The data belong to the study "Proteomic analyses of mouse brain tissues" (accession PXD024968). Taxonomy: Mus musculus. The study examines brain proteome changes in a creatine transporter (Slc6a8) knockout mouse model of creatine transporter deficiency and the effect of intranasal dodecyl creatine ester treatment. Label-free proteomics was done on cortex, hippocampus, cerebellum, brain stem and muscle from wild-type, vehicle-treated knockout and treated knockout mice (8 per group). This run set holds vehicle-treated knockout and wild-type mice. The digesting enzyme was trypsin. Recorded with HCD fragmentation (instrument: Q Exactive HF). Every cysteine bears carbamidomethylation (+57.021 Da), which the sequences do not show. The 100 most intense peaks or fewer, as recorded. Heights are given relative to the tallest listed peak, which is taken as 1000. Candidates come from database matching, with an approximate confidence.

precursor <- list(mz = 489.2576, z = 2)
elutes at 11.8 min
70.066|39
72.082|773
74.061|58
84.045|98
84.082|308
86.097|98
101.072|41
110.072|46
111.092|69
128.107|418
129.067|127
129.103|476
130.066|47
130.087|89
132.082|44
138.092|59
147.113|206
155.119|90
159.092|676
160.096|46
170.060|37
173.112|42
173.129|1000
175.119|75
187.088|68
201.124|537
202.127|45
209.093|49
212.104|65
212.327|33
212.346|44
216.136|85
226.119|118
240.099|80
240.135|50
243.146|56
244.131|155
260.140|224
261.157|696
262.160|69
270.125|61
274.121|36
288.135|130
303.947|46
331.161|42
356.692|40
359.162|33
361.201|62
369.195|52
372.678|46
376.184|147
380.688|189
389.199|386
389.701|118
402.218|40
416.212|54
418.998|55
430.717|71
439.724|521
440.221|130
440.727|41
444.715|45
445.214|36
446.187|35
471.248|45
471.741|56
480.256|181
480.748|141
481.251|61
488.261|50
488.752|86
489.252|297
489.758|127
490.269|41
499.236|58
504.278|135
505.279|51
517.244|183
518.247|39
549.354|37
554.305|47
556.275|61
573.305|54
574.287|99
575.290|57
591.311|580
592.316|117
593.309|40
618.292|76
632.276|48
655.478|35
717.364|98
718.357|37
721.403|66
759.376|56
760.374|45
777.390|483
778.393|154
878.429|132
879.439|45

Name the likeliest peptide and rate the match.
1. VTWSKDNK [very high, 99%]

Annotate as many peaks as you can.
147.11 = y1+; 261.16 = y2+; 376.18 = y3+; 504.28 = y4+; 591.31 = y5+; 777.39 = y6+; 389.20 = y6++; 439.72 = y7++; 201.12 = b2+; 717.36 = b6+; 129.10 = y1-H2O+; 130.09 = y1-NH3+; 243.15 = y2-H2O+; 244.13 = y2-NH3+; 573.31 = y5-H2O+; 574.29 = y5-NH3+; 759.38 = y6-H2O+; 380.69 = y6-NH3++; 430.72 = y7-H2O++; 369.20 = b3-H2O+; 173.13 = a2+; 480.26 = parent-H2O++; 480.75 = parent-NH3++; 216.14 = int. SK; 260.14 = int. TW-CO; 270.13 = int. TW-H2O; 274.12 = int. WS; 288.14 = int. TW; 331.16 = int. SKD; 517.24 = int. WSKD; 72.08 = imm V; 74.06 = imm T; 84.08 = imm K-NH3; 159.09 = imm W; 160.10 = imm W isotope; 202.13 = b2+ isotope; 262.16 = y2+ isotope; 389.70 = y6++ isotope; 440.22 = y7++ isotope; 440.73 = y7++ 2nd isotope; 481.25 = parent-NH3++ isotope; 505.28 = y4+ isotope; 518.25 = int. WSKD isotope; 575.29 = y5-NH3+ isotope; 592.32 = y5+ isotope; 760.37 = y6-H2O+ isotope; 778.39 = y6+ isotope

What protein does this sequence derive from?
Titin (Ttn, A2ASS6), residues 7190 to 7197.

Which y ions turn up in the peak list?
y1, y2, y3, y4, y5, y6 and y7.